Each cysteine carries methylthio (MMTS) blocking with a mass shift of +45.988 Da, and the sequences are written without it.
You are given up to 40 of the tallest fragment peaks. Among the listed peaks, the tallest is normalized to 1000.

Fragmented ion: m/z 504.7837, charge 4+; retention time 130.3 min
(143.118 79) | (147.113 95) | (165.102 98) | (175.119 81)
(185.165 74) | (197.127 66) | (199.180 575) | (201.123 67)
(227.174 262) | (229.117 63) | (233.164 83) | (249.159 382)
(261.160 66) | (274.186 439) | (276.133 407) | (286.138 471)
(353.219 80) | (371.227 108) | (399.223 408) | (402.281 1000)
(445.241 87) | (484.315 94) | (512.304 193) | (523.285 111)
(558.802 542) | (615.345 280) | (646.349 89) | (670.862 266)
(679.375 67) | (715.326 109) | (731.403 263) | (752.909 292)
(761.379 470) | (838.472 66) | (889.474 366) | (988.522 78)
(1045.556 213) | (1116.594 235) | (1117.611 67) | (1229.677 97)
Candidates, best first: {"ILDGIFQIAGVKDEDVRK": "almost certain"}
Mods: none; Monoisotopic mass: 2015.1051 Da; Mass error: +0.3 ppm; Matched intensity: 79%; Cleavages seen: 12 of 17; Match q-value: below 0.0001; Source protein: Histidine--tRNA ligase, mitochondrial (HTS1, P07263); Species: Saccharomyces cerevisiae; Order taken from the database: D3-G4, G10-V11, E14-D15, V16-R17
Matched peaks: 147.113: y1 | 402.281: y3 | 646.349: y5 | 761.379: y6 | 889.474: y7 | 445.241: y7^2+ | 1045.556: y9 | 523.285: y9^2+ | 1116.594: y10 | 558.802: y10^2+ | 1229.677: y11 | 615.345: y11^2+ | 679.375: y12^2+ | 752.909: y13^2+ | 227.174: b2 | 399.223: b4 | 512.304: b5 | 670.862: y12-NH3^2+ | 199.180: a2 | 371.227: a4 | 484.315: a5 | 201.123: internal LD-CO | 229.117: internal LD | 233.164: internal IF-CO | 261.160: internal IF | 276.133: internal FQ | 286.138: internal LDG

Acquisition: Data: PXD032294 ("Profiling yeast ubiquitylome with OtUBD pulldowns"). The specimen is from Saccharomyces cerevisiae. Conditions of this sample: material: whole cell lysate, affinity pulldown eluate; medium: YPD; time: mid-exponential phase. Proteins were cut into peptides with trypsin. Instrument for these spectra: Q Exactive.